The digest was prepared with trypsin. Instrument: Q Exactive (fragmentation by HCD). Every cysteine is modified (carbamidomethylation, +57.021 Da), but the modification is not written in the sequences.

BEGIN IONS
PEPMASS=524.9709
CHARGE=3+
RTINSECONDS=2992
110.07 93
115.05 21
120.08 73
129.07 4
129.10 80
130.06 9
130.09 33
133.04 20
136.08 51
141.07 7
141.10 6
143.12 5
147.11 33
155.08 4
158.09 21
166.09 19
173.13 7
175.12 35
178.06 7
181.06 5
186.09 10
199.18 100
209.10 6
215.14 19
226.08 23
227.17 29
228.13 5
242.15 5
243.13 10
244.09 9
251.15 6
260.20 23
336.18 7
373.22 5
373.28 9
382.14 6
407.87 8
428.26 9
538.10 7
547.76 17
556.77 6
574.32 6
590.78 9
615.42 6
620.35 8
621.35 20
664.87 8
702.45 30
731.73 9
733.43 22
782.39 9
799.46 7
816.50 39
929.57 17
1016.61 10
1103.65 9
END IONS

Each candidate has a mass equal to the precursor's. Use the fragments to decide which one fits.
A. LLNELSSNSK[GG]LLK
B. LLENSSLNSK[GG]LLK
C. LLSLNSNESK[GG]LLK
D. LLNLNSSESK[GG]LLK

B, that is, LLENSSLNSK[GG]LLK. Matched b and y fragment ions: 8 for A, 10 for B, 6 for C and 6 for D.

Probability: 99%
Assignments: 129.10 (y1-H2O), 130.09 (y1-NH3), 147.11 (y1), 199.18 (a2), 227.17 (b2), 260.20 (y2), 373.28 (y3), 615.42 (y4), 664.87 (y11-H2O 2+), 702.45 (y5), 799.46 (y6-NH3), 816.50 (y6), 929.57 (y7), 1016.61 (y8), 1103.65 (y9)